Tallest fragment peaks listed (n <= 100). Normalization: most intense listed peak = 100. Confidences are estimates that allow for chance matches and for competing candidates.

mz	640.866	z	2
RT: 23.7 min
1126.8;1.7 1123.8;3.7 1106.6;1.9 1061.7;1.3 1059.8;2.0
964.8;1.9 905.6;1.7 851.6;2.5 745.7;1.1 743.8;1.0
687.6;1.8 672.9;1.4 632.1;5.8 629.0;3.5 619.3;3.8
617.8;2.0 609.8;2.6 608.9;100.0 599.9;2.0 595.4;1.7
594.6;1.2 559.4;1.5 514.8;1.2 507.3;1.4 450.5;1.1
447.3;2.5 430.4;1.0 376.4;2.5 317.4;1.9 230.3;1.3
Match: [TMT6plex]-SLEQM[Oxidation]AK[TMT6plex]
Confidence: 90%
Chemical formula: C49[13C]8H99N11[15N]2O17S
Calculated monoisotopic mass: 1279.7212 Da
Backbone bonds with an ion: 3 of 6
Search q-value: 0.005
Explained peaks: 376.4: y1+; 447.3: y2+; 632.1: p-H2O++; 851.6: y5+; 905.6: b6+

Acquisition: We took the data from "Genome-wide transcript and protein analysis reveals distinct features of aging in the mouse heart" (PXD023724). The analysed material came from Mus musculus. Sample conditions: strain: Diversity Outbred; material: heart; mixed in run: 10 mice of ages 6, 12 and 18 months, both sexes. Proteins were subjected to digestion with trypsin. Tandem mass spectra were obtained on Orbitrap Fusion by means of CID fragmentation. Fragment masses are of low resolution, good to about 0.5 m/z.